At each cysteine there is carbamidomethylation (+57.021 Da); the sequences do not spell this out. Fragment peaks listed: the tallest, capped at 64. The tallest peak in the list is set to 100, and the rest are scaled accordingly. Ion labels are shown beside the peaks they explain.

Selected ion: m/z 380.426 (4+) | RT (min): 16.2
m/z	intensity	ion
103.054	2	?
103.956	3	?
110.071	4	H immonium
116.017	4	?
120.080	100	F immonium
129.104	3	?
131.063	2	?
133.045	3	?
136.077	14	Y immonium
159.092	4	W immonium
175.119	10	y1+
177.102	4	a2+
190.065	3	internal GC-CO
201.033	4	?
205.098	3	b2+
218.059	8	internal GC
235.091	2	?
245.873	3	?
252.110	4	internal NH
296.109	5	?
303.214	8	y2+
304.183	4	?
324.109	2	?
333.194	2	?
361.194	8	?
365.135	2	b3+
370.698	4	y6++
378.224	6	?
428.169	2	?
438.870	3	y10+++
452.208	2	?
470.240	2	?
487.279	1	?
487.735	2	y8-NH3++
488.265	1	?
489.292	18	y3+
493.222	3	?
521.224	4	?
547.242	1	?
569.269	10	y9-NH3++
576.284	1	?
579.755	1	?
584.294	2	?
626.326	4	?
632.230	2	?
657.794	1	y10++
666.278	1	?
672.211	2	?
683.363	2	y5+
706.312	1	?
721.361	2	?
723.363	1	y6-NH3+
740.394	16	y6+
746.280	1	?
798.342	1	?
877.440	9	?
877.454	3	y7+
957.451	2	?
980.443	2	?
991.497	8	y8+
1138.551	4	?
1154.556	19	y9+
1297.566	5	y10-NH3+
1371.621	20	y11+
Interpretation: FGCYNHGGHWKR
Match confidence: 99%
Could also be: -
Modified residues: only the fixed ones
Intensity explained: 73%
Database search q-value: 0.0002
Source protein: 17 kDa phloem lectin Lec17-3 (E5676_scaffold313G00610, A0A5A7TVN7)
Location: 78-89
Precursor neutral mass: 1517.675 Da
Order not shown by the fragments: G8-H9

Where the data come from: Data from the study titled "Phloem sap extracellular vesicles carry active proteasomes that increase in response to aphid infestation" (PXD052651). organism=Cucumis melo var. momordica. Digestion was done with trypsin. MS/MS acquired on TripleTOF 5600.